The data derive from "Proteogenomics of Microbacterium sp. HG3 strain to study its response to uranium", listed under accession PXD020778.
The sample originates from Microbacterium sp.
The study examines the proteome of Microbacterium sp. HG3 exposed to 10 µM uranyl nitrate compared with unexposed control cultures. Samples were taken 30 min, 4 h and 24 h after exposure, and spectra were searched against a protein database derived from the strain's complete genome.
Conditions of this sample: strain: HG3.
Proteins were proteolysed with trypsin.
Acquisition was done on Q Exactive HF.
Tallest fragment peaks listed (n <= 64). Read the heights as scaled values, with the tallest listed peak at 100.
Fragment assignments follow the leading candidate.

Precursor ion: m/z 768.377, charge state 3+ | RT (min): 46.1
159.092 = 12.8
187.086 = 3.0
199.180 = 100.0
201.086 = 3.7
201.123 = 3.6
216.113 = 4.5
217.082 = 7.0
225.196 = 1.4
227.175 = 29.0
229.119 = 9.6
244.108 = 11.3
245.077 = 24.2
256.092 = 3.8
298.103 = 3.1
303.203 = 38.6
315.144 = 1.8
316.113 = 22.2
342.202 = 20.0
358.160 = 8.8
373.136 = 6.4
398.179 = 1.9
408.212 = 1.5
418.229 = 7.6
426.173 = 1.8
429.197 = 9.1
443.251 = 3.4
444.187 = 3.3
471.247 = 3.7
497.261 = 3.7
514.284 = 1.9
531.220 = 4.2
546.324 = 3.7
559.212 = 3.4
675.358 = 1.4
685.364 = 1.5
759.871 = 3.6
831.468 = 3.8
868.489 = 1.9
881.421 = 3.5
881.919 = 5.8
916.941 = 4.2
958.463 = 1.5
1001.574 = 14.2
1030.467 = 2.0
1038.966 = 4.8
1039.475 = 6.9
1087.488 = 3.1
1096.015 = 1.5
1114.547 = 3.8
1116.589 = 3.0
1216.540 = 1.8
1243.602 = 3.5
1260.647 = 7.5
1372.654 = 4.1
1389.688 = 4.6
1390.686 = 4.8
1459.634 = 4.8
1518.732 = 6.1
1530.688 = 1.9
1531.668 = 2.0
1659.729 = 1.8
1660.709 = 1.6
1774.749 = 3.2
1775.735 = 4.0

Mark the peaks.
y3 at 303.203 | y4 at 418.229 | y5 at 546.324 | y6 at 675.358 | y7 at 831.468 | y9 at 1001.574 | y10 at 1116.589 | y12 at 1260.647 | y13 at 1389.688 | y14 at 1518.732 | y14^2 at 759.871 | y16^2 at 881.421 | y17^2 at 916.941 | y19^2 at 1038.966 | b2 at 227.175 | b3 at 342.202 | b4 at 471.247 | y13-17 at 1372.654 | y19-17^2 at 1030.467 | a2 at 199.180 | a4 at 443.251 | EA internal at 201.086 | LD-28 internal at 201.123 | GW-28 internal at 216.113 | DE-28 internal at 217.082 | LD internal at 229.119 | GW internal at 244.108 | DE internal at 245.077 | DEA-18 internal at 298.103 | AGW internal at 315.144 | DEA internal at 316.113 | LDE internal at 358.160 | DEAG internal at 373.136 | LDEA internal at 429.197 | EAGW internal at 444.187 | immonium W at 159.092 | y16^2 M+1 at 881.919 | y19^2 M+1 at 1039.475 | y13 M+1 at 1390.686

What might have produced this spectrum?
LLDEAGWEEGSDGIREKDGVK
Confidence: 99%

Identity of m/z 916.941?
Ion: y17^2. m/z: 916.941. Corresponds to the last 17 residues (AGWEEGSDGIREKDGVK), charge 2+.

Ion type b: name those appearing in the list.
b2, b3 and b4.

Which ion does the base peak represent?
The annotation at m/z 199.180 is a2, which stands for the first 2 residues (LL), charge 1+, minus CO.

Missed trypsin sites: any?
The enzyme failed to cut after R15 and K17, giving a count of 2.